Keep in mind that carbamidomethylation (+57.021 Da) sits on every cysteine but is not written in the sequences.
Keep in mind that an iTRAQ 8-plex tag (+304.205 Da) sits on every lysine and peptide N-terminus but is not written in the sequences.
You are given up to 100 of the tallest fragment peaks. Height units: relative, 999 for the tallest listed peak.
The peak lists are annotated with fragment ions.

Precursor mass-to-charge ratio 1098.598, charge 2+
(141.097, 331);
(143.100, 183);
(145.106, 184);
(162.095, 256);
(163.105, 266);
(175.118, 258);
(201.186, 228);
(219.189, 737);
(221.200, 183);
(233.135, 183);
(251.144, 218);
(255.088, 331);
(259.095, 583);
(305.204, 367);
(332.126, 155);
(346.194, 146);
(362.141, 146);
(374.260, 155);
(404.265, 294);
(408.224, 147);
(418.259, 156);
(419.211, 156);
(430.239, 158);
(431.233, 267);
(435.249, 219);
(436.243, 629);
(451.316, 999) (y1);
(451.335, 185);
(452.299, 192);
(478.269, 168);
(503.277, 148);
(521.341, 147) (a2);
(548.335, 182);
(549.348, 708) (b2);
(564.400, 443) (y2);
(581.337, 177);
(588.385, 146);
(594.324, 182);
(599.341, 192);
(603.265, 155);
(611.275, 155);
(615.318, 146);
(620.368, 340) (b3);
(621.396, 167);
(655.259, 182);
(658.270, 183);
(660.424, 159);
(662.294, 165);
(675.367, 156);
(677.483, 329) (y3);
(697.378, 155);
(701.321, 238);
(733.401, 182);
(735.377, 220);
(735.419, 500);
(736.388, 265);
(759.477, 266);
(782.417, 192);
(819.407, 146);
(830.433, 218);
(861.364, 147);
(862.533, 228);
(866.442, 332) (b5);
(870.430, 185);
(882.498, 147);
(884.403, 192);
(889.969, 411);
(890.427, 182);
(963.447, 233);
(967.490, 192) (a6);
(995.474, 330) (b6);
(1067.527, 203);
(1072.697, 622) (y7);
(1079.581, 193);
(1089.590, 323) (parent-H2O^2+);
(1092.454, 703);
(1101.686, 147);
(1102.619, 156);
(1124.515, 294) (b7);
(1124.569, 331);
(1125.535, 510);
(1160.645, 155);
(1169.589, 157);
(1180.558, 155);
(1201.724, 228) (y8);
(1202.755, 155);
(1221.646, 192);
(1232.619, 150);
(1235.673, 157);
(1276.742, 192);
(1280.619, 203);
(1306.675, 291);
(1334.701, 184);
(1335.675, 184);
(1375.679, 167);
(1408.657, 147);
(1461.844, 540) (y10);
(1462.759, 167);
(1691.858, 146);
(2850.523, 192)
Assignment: MLADMEEPIGQILK, firm
Modified residues: only the fixed ones
Molecular formula: C83[13C]14H166N22[15N]2O28S2
Cleavages seen: 9 of 13
Neutral mass: 2195.181 Da
Stretches of unproven order: M1-L2, P8-Q11

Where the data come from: Organism: Arachis hypogaea. Recorded for this sample: run type: fraction series; material: shell; extract: high-pH reversed-phase peptide fraction; itraq channels: mixed treatment conditions. Digested with trypsin. Measurements were performed with TripleTOF 5600 as the instrument.